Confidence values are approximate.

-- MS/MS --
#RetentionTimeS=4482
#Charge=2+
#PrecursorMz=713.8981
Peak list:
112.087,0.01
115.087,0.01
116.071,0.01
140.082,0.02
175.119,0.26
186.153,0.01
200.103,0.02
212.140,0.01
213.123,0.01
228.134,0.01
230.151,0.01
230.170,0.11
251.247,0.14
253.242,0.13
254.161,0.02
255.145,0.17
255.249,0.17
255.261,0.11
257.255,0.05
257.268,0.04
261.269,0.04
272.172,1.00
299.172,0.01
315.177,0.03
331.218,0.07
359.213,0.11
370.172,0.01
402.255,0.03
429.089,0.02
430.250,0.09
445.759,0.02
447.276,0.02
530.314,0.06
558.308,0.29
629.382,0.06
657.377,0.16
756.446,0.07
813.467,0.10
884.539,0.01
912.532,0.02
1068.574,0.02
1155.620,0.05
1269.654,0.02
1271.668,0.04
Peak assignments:
272.172: y2
558.308: b3
175.119: y1
255.145: y2-NH3
657.377: b4
230.170: tag ion
359.213: b1
813.467: b6
430.250: b2
756.446: b5
331.218: a1
530.314: a3
629.382: a4
1155.620: b9
402.255: a2
1068.574: y10
254.161: y2-H2O
200.103: internal-AQ
912.532: b7
112.087: imm(R-NH3)
884.539: a7
370.172: y3-NH3
299.172: internal-AQV
228.134: internal-QV
Shortlist:
1. (+229.16)-EAQVVGVQDPR - 99%
Modifications: a TMT 6/10/11-plex tag on the N-terminus; Elemental formula: C58[13C]4H104N17[15N]O20; Calculated mass: 1425.7779 Da; Mass error: +2.6 ppm; Explained intensity: 75%; Bond coverage: 9 of 10; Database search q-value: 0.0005; Protein match: Medium-chain acyl-CoA ligase ACSF2, mitochondrial (A0A3Q2E2I4); Residues: 532-542; Taxon: Cyprinodon variegatus; Observed mass: 1425.782 Da

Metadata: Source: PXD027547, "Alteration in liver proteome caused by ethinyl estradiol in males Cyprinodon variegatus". Organism of origin: Cyprinodon variegatus. The sample: run type: fraction series; material: liver; sex: male; TMT mix: 5 ethinyl estradiol 100 ng/L pools and 5 solvent control (DMSO) pools; time: 7 days exposure. Protease for the digest: trypsin. The mass spectrometer used for acquisition was LTQ Orbitrap Elite.